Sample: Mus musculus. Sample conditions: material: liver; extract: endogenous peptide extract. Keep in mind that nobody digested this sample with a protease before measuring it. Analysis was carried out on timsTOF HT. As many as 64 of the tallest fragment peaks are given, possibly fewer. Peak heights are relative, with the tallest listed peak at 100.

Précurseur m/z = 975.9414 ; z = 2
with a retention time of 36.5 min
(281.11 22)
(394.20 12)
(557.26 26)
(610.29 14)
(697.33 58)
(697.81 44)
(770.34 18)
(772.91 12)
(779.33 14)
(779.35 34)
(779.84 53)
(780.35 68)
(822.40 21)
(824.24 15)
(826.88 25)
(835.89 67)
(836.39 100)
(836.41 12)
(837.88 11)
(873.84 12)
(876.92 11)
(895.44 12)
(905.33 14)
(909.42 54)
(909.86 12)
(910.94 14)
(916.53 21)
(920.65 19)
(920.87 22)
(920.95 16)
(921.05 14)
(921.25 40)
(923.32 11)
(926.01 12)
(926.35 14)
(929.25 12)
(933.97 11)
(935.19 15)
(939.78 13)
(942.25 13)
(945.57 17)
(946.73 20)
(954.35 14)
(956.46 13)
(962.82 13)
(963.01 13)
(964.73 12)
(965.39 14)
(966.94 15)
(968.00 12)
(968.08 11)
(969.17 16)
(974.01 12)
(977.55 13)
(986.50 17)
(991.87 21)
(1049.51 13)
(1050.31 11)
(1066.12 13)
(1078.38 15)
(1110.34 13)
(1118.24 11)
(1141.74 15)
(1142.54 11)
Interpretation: FHPEVSPGPTDTEYLFD (0.90)
Modified residues: none
Calculated monoisotopic mass: 1949.8683 Da
Cleavages seen: 7 of 16
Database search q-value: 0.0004
Source protein: Carbamoyl-phosphate synthase [ammonia], mitochondrial (Cps1, Q8C196)
Protein's organism: Mus musculus
Measured neutral mass: 1949.868 Da
Order taken from the database: F1-V5, P7-T10, D11-E13
Annotation: y2 = 281.11, y3 = 394.20, y4 = 557.26, b5 = 610.29, b6 = 697.33, b10 = 1049.51, b13 2+ = 697.81, b14 2+ = 779.35, b15 2+ = 835.89, b16 2+ = 909.42, b14-H2O 2+ = 770.34, b15-H2O 2+ = 826.88, precursor-H2O 2+ = 966.94, b15 2+ 13C = 836.39